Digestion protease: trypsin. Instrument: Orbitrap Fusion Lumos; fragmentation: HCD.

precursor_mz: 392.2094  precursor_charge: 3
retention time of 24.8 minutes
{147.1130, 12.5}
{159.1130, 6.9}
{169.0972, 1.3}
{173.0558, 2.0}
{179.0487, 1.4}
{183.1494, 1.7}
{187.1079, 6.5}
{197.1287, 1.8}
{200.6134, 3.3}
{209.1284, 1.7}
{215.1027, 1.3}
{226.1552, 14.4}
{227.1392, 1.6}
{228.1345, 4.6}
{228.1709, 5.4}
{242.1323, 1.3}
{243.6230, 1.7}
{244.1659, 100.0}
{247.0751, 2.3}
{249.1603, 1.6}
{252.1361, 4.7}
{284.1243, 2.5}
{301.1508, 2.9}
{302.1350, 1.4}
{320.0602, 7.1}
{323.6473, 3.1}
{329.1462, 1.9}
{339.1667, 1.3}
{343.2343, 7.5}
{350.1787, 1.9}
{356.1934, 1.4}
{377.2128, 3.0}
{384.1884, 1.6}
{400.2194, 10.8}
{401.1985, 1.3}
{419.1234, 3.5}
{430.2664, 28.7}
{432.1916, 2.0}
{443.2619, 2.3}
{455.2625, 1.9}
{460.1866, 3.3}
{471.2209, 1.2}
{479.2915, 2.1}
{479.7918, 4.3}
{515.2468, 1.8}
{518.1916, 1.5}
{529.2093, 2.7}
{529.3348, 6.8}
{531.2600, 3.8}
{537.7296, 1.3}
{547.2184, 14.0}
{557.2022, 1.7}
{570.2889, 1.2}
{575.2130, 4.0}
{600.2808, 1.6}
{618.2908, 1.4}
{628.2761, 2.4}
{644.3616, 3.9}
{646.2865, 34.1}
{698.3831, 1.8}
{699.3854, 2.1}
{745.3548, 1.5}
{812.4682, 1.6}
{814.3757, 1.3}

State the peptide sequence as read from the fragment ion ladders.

With a charge of 3+, the precursor at m/z 392.2094 amounts to 1173.606 Da as a neutral molecule.

y ions: C-terminus first, starting mass water plus a proton (19.018):
y1 147.1130: +128.0952 = K
y2 244.1659: +97.0529 = P
y3 343.2343: +99.0684 = V
y4 430.2664: +87.0321 = S
y5 529.3348: +99.0684 = V
y6 644.3616: +115.0268 = D
Last y -> MH+ (whole peptide): 530.25 = residues not identified by this step

With a proton (1.007) as the starting point, the b ladder from the N-terminus reads:
b2 228.1709: +227.1636 = a gap that could be K + V
b4 400.2194: +172.0485 = a gap that could be D + G
b5 531.2600: +131.0406 = M
b6 646.2865: +115.0265 = D
b7 745.3548: +99.0683 = V

Together the steps give [gap 227.1636][gap 172.0485]MDVSVPK, with each open stretch written as its mass.

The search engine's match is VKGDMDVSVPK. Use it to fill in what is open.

227.1636 Da is VK, whose residues add up to 227.163.
172.0485 Da is GD, whose residues add up to 172.048.
The whole peptide comes to 1173.606 Da, against 1173.606 measured.

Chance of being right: 99%
Fragment ions: y1 (147.1130), VS-CO internal (159.1130), VS-H2O internal (169.0972), GD internal (173.0558), VS internal (187.1079), VP internal (197.1287), b4++ (200.6134), DV internal (215.1027), y2-H2O (226.1552), y2-NH3 (227.1392), b2 (228.1709), y2 (244.1659), DM internal (247.0751), DVS-H2O internal (284.1243), KGD internal (301.1508), DVS internal (302.1350), b6++ (323.6473), y3 (343.2343), b4 (400.2194), GDMD internal (419.1234), y4 (430.2664), KGDM internal (432.1916), y5 (529.3348), b5 (531.2600), a6 (618.2908), b6-H2O (628.2761), y6 (644.3616), b6 (646.2865), b7 (745.3548), b8-H2O (814.3757)